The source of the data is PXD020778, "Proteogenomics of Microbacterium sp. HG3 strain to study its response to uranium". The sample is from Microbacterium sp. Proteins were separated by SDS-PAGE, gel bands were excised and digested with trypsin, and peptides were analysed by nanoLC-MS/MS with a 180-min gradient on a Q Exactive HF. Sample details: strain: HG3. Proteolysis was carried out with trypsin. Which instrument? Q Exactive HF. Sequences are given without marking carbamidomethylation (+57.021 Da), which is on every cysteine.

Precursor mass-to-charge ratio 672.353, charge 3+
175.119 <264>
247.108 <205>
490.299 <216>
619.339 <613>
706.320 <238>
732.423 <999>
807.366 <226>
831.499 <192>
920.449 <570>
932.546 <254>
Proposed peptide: SREAFDTLYTVLETLTR
Probability correct: 99%
Elemental formula: C89H143N23O30
Theoretical neutral mass: 2014.0371 Da
Bonds covered: 9 of 16
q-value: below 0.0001
Identified fragments: y1 at 175.12, y4 at 490.30, y5 at 619.34, b6 at 706.32, y6 at 732.42, b7 at 807.37, y7 at 831.50, b8 at 920.45, y8 at 932.55